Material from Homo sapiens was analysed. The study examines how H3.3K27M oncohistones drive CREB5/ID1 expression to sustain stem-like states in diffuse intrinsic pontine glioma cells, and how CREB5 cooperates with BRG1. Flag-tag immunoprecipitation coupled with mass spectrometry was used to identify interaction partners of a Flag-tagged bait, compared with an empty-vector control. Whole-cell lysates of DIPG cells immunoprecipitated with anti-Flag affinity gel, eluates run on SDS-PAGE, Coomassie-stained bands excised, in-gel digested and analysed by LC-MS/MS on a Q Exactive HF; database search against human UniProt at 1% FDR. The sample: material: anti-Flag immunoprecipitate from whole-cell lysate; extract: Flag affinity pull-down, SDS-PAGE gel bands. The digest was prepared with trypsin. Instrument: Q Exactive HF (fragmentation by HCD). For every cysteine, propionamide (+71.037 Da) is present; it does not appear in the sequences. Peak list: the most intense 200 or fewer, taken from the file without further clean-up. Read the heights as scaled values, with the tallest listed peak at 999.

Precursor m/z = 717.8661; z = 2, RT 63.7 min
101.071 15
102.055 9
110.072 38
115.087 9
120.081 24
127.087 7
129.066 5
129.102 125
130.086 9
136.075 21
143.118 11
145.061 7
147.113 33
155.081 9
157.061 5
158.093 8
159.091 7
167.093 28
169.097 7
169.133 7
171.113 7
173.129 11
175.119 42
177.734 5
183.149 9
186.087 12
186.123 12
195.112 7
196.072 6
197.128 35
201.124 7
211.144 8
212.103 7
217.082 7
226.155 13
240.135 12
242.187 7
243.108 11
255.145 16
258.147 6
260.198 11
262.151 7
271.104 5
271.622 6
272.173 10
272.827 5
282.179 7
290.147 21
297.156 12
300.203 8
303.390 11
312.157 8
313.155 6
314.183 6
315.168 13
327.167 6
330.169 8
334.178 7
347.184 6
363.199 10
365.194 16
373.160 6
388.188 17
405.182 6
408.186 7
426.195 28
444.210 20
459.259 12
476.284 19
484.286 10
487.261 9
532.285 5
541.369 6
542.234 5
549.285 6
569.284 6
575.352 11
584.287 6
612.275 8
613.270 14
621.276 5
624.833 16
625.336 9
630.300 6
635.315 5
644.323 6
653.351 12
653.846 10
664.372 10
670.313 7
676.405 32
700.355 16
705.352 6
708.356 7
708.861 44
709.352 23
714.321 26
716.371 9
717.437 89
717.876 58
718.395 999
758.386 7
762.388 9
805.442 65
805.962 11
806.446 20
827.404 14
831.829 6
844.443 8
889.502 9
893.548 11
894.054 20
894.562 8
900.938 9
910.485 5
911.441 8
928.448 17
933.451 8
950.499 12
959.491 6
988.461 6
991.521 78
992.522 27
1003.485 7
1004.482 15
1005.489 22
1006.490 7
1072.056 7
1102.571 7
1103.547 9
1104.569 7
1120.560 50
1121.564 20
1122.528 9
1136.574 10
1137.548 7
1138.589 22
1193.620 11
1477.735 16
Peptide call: EGKEWETVLTSR
Match confidence: confident
Modifications: none; Precursor error: +1.8 ppm; Matched intensity: 22%; Species: Homo sapiens; Neutral mass: 1433.718 Da
Peak labels: 175.119 y1, 262.151 y2, 363.199 y3, 476.284 y4, 575.352 y5, 676.405 y6, 805.442 y7, 991.521 y8, 1120.560 y9, 624.833 y10++, 653.351 y11++, 315.168 b3, 444.210 b4, 158.093 y1-NH3, 459.259 y4-NH3, 487.261 y8-H2O++, 1103.547 y9-NH3, 297.156 b3-H2O, 426.195 b4-H2O, 612.275 b5-H2O, 613.270 b5-NH3, 102.055 a1, 708.861 parent-H2O++, 709.352 parent-NH3++, 312.157 int(ETV-H2O), 330.169 int(ETV), 159.091 imm(W), 625.336 y10++ iso1, 806.446 y7 iso1, 992.522 y8 iso1, 1121.564 y9 iso1